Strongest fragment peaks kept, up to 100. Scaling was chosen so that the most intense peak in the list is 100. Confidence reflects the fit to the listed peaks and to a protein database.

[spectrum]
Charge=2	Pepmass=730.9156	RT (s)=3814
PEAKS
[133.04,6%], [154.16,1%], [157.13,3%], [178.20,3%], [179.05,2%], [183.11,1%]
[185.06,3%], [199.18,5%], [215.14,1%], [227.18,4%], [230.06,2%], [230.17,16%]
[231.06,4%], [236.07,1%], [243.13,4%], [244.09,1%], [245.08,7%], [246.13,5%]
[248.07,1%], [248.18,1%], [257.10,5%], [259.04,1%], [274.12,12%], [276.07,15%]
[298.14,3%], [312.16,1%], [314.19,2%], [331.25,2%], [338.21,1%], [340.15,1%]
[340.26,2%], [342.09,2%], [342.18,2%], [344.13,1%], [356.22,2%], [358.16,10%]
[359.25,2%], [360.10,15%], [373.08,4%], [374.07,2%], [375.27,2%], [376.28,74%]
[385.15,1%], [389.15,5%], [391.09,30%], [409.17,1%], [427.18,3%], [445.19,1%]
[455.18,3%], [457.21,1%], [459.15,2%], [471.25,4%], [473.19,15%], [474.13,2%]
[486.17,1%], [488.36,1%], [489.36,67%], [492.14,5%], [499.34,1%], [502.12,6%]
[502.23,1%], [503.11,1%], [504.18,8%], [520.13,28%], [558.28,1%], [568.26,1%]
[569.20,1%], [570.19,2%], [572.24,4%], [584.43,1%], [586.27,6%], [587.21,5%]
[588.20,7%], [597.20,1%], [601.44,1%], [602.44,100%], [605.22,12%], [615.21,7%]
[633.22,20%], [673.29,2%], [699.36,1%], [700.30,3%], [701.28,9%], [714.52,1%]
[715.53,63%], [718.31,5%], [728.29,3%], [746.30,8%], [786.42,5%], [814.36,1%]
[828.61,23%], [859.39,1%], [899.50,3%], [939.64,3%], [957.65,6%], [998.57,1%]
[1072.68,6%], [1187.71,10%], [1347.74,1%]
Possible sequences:
- IC[Carbamidomethyl]DDELILIK[TMT6plex], secure
Calculated mass: 1459.8159 Da
Error: +0.5 ppm
Matched intensity: 82%
Bonds covered: 9 of 9
Neutral mass: 1459.817 Da
Order not fixed by the main ion series: none
Fragment ions:
| m/z | ion |
|---|---|
| 376.28 | y1 |
| 489.36 | y2 |
| 602.44 | y3 |
| 715.53 | y4 |
| 828.61 | y5 |
| 957.65 | y6 |
| 1072.68 | y7 |
| 1187.71 | y8 |
| 1347.74 | y9 |
| 274.12 | b2 |
| 389.15 | b3 |
| 504.18 | b4 |
| 633.22 | b5 |
| 746.30 | b6 |
| 859.39 | b7 |
| 359.25 | y1-NH3 |
| 584.43 | y3-H2O |
| 939.64 | y6-H2O |
| 486.17 | b4-H2O |
| 615.21 | b5-H2O |
| 728.29 | b6-H2O |
| 246.13 | a2 |
| 605.22 | a5 |
| 718.31 | a6 |
| 199.18 | internal-LI-CO |
| 215.14 | internal-EL-CO |
| 227.18 | internal-LI |
| 231.06 | internal-DD |
| 243.13 | internal-EL |
| 245.08 | internal-DE |
| 248.07 | internal-C[Carbamidomethyl]D-CO |
| 276.07 | internal-C[Carbamidomethyl]D |
| 338.21 | internal-ELI-H2O |
| 340.15 | internal-DEL-H2O |
| 340.26 | internal-LIL |
| 342.09 | internal-DDE-H2O |
| 356.22 | internal-ELI |
| 358.16 | internal-DEL |
| 360.10 | internal-DDE |
| 391.09 | internal-C[Carbamidomethyl]DD |
| 471.25 | internal-DELI |
| 473.19 | internal-DDEL |
| 520.13 | internal-C[Carbamidomethyl]DDE |
| 133.04 | immonium C(cam) |
| 230.17 | whole tag |

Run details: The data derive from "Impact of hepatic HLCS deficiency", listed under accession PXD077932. The specimen is from Mus musculus. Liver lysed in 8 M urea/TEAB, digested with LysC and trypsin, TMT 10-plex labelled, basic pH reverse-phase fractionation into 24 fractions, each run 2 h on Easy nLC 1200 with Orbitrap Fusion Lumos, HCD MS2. Sample details: run type: fraction series; material: liver; genotype: Hlcs floxed; time: 24 h fasted; tmt mix: eGFP-injected control and iCre-injected Hlcs liver knockout; fraction: 19. The digesting enzyme was trypsin. Spectra were recorded on Orbitrap Fusion Lumos using HCD fragmentation.